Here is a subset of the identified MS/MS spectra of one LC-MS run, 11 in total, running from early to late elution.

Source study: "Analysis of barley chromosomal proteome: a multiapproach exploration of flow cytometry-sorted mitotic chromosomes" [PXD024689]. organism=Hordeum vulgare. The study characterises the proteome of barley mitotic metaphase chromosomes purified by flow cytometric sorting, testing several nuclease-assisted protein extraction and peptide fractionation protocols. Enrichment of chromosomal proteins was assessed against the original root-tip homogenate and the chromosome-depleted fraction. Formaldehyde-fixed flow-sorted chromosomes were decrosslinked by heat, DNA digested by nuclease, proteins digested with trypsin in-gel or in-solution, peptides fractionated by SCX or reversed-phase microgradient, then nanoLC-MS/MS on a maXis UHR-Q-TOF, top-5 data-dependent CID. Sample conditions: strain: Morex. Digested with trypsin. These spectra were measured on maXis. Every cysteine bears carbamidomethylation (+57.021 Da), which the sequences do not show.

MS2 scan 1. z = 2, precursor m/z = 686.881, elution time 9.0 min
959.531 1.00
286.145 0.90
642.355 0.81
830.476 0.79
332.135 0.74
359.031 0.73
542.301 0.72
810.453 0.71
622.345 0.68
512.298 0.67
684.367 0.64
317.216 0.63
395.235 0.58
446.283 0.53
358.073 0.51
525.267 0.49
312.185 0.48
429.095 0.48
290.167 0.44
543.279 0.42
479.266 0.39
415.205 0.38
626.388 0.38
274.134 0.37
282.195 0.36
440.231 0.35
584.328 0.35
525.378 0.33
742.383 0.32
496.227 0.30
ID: GDLKEVREEVAK
Reliability: probable
Explained intensity: 31%; Cleavages seen: 5 of 11; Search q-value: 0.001
Fragment annotation:
317.216: y3
830.476: y7
959.531: y8
286.145: b3
543.279: b5
642.355: b6
525.267: b5-18

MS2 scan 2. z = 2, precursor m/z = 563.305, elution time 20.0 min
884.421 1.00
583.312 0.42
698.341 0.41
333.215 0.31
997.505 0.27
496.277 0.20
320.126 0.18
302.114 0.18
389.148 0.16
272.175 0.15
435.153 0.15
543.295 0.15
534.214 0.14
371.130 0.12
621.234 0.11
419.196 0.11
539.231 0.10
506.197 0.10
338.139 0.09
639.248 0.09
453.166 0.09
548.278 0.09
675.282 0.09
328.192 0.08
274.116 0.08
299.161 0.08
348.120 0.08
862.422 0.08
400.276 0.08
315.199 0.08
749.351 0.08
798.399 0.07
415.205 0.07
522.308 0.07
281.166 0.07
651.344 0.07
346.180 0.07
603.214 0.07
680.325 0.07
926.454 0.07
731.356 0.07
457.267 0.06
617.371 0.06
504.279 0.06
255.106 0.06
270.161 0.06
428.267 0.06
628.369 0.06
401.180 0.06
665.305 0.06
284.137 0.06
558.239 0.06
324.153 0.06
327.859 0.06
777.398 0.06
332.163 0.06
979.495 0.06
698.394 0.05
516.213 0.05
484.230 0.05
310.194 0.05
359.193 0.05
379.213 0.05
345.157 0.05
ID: KIWDSYSVK
Reliability: confident
Explained intensity: 52%; Cleavages seen: 7 of 8; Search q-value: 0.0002
Fragment annotation:
333.215: y3
496.277: y4
583.312: y5
698.341: y6
884.421: y7
997.505: y8
428.267: b3
543.295: b4
979.495: b8
680.325: y6-18
862.422: b7-18
400.276: a3
302.114: int(WD)
320.126: int(SYS-18)
338.139: int(SYS)
389.148: int(WDS)
453.166: int(DSYS)

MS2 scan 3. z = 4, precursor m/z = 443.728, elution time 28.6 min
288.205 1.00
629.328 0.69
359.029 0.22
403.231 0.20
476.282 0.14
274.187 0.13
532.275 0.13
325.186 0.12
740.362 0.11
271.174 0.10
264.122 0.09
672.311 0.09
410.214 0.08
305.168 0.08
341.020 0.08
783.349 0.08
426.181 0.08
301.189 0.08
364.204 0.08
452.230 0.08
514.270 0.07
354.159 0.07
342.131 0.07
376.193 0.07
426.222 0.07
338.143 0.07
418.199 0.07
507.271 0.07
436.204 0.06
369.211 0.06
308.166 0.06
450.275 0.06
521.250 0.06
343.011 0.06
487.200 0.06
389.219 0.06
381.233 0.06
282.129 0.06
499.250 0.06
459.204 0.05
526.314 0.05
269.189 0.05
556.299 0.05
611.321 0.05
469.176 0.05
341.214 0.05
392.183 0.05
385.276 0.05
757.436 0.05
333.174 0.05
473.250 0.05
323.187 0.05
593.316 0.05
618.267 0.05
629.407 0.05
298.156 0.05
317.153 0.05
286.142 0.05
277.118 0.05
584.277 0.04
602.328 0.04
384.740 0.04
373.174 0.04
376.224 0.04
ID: FDFSHGKPVQPEDLR
Reliability: probable
Explained intensity: 44%; Cleavages seen: 4 of 14; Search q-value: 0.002
Fragment annotation:
288.205: y2
403.231: y3
532.275: y4
629.328: y5
271.174: y2-17
514.270: y4-18
611.321: y5-18
740.362: y6-17
499.250: b9-18^2
325.186: int(PVQ)
342.131: int(PED)
410.214: int(SHGK)

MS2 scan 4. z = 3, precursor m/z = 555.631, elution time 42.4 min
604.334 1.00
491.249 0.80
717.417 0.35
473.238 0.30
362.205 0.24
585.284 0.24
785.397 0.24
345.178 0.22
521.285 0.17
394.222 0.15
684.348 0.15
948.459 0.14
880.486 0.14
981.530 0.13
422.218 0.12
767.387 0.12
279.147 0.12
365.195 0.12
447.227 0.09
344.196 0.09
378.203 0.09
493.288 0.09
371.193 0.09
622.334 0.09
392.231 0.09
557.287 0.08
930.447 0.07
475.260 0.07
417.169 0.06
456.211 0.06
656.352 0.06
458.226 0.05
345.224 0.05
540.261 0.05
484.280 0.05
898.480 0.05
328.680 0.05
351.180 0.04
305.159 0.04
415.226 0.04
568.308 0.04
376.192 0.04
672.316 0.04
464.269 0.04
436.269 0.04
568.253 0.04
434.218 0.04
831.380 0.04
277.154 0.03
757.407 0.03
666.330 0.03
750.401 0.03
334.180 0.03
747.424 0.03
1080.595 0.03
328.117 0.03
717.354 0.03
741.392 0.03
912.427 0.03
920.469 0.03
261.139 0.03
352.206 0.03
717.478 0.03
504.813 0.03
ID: YGLNHVTYLIEQSK
Reliability: confident
Explained intensity: 74%; Cleavages seen: 8 of 13; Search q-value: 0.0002
Fragment annotation:
362.205: y3
491.249: y4
604.334: y5
717.417: y6
880.486: y7
981.530: y8
1080.595: y9
334.180: b3
585.284: b5
684.348: b6
785.397: b7
948.459: b8
344.196: y3-18
345.178: y3-17
473.238: y4-18
568.253: b5-17
666.330: b6-18
767.387: b7-18
930.447: b8-18
557.287: a5
656.352: a6
757.407: a7
920.469: a8
277.154: int(YL)
351.180: int(NHV)
365.195: int(LNH)
371.193: int(IEQ)
378.203: int(TYL)
422.218: int(GLNH)
458.226: int(IEQS)
484.280: int(LIEQ)

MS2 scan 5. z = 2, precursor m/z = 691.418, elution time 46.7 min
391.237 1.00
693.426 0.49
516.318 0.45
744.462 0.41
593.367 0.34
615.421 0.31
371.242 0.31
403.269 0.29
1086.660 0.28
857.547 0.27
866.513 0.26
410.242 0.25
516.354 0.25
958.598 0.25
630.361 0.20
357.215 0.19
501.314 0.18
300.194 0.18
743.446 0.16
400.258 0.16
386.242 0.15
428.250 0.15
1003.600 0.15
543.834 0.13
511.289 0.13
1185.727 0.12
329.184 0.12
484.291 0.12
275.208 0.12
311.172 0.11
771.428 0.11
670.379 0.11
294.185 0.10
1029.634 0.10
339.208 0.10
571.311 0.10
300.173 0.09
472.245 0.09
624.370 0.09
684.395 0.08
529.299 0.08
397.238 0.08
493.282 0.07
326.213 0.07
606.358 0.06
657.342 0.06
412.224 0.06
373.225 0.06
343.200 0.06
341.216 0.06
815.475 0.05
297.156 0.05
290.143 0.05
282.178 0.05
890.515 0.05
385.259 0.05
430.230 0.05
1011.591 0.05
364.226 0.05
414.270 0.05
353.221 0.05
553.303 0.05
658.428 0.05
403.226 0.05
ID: TLRPVALDLIDR
Reliability: probable
Explained intensity: 12%; Cleavages seen: 5 of 11; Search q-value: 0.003
Fragment annotation:
290.143: y2
403.226: y3
516.318: y4
815.475: y7
1011.591: y9
371.242: b3
866.513: b8

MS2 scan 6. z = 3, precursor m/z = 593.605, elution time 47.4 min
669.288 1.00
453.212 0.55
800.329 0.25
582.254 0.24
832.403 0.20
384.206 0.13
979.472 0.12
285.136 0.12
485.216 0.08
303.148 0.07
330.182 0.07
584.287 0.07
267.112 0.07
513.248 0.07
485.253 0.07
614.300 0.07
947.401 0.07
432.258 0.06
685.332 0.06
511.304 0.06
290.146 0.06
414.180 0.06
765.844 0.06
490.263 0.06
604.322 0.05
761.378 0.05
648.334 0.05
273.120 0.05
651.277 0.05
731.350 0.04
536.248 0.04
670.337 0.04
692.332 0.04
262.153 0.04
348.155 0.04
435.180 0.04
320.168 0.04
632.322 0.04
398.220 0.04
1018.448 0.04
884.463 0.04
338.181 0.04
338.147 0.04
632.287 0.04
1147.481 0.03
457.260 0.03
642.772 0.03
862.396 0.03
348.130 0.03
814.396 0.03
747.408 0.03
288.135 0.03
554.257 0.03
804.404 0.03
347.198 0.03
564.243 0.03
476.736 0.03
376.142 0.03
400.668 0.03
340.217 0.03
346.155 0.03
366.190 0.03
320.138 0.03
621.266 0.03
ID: FTVFHEAFMSEYRD
Reliability: confident
Explained intensity: 72%; Cleavages seen: 9 of 13; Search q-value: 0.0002
Fragment annotation:
290.146: y2
453.212: y3
582.254: y4
669.288: y5
800.329: y6
400.668: y6^2
947.401: y7
1147.481: y9
642.772: y10^2
765.844: y12^2
632.322: b5
832.403: b7
979.472: b8
273.120: y2-17
564.243: y4-18
651.277: y5-18
330.182: b3-18
814.396: b7-18
804.404: a7
267.112: int(HE)
285.136: int(FH)
320.138: int(HEA-18)
338.147: int(HEA)
348.155: int(EAF)
384.206: int(VFH)
414.180: int(FHE)
485.216: int(FHEA)
485.253: int(TVFH)
513.248: int(VFHE)
536.248: int(SEYR)

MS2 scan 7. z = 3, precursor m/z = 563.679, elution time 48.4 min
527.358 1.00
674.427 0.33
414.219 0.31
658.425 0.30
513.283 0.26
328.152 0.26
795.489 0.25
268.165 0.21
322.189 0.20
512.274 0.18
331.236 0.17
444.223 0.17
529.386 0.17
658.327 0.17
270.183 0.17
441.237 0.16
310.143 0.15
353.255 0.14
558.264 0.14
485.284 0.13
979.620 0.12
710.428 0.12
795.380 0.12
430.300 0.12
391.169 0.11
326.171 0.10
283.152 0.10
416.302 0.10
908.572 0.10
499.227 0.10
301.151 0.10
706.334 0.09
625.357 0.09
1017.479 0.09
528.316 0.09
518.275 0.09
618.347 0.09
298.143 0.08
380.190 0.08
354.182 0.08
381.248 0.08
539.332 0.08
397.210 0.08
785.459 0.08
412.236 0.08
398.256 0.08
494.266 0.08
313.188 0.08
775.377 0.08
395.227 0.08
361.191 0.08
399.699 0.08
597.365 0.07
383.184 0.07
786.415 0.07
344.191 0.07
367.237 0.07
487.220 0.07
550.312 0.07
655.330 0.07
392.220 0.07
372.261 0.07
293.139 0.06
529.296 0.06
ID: VAVPETLALHELLKR
Reliability: confident
Explained intensity: 16%; Cleavages seen: 8 of 14; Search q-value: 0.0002
Fragment annotation:
416.302: y3
529.386: y4
658.425: y5
795.489: y6
908.572: y7
979.620: y8
710.428: y12^2
270.183: b3
367.237: b4
Probable co-eluting peptide: IYHVFDNQFPVAIK [z=3] - y3 331.236, b3 414.219, b4 513.283, y5 527.358, y6 674.427, b6 775.377

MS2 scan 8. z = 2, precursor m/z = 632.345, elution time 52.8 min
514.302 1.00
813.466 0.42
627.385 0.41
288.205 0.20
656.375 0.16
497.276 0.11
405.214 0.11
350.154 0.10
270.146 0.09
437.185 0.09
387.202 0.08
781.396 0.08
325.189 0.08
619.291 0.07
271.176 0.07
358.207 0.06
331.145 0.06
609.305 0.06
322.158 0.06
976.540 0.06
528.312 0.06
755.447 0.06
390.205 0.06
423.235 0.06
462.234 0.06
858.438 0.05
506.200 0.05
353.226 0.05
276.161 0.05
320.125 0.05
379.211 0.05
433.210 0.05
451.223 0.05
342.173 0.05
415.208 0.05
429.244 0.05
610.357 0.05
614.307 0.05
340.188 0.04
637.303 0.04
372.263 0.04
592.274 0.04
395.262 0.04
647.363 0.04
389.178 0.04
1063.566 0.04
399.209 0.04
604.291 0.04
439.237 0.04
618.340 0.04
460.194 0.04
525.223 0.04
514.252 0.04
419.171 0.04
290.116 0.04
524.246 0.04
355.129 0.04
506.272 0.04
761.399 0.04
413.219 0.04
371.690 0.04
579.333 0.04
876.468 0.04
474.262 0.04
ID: LSSYWLPELR
Reliability: confident
Explained intensity: 57%; Cleavages seen: 6 of 9; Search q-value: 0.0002
Fragment annotation:
288.205: y2
514.302: y4
627.385: y5
813.466: y6
976.540: y7
1063.566: y8
451.223: b4
637.303: b5
271.176: y2-17
497.276: y4-17
610.357: y5-17
270.146: b3-18
433.210: b4-18
619.291: b5-18
609.305: a5
322.158: int(YW-28)
340.188: int(LPE)
350.154: int(YW)
419.171: int(SYW-18)
437.185: int(SYW)

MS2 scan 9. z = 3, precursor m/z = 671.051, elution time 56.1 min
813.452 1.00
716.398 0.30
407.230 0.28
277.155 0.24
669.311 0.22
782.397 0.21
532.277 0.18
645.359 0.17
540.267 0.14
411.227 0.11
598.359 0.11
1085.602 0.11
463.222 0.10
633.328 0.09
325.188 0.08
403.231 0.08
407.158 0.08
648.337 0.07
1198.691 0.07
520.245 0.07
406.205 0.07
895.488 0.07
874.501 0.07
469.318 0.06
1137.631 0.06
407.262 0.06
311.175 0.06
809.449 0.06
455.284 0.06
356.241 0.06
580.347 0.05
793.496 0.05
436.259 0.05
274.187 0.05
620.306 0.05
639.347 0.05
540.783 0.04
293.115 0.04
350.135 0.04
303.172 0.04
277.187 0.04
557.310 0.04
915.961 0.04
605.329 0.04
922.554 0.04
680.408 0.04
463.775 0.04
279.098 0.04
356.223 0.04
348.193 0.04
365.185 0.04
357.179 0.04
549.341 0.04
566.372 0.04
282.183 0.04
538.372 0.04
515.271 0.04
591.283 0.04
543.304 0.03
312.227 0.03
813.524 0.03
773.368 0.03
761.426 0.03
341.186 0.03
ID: LYEGGIKLPNIPALEEVR
Reliability: confident
Explained intensity: 64%; Cleavages seen: 14 of 17; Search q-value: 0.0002
Fragment annotation:
274.187: y2
403.231: y3
532.277: y4
645.359: y5
716.398: y6
813.452: y7
407.230: y7^2
463.775: y8^2
1137.631: y10
277.155: b2
406.205: b3
463.222: b4
520.245: b5
633.328: b6
761.426: b7
874.501: b8
1085.602: b10
543.304: b10^2
1198.691: b11
605.329: a6
282.183: int(IPA)
293.115: int(YE)
325.188: int(LPN)
350.135: int(YEG)
357.179: int(EGGI)
407.158: int(YEGG)
411.227: int(PALE)
540.267: int(PALEE)

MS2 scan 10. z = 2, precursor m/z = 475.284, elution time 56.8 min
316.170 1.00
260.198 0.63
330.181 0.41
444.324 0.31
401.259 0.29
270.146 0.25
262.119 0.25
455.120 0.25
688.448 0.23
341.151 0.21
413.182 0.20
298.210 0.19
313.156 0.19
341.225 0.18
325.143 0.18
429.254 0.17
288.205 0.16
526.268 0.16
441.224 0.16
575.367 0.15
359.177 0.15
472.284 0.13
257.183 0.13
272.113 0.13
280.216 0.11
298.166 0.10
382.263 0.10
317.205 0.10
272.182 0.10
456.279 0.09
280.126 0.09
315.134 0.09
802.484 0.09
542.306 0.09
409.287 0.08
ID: FNLMAIIK
Reliability: confident
Explained intensity: 42%; Cleavages seen: 5 of 7; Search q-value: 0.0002
Fragment annotation:
260.198: y2
444.324: y4
575.367: y5
688.448: y6
802.484: y7
262.119: b2
316.170: int(LMA)
359.177: int(NLM)
429.254: int(LMAI)

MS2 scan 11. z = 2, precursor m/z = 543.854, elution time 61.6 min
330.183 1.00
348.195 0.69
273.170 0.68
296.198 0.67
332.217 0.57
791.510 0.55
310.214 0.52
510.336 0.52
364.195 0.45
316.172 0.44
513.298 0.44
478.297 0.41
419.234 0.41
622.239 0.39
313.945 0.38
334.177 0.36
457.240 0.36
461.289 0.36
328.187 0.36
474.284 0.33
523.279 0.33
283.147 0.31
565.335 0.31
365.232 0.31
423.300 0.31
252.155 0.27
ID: VPVLLSFLAK
Reliability: probable
Explained intensity: 17%; Cleavages seen: 3 of 9; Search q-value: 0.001
Fragment annotation:
478.297: y4
565.335: y5
791.510: y7
296.198: b3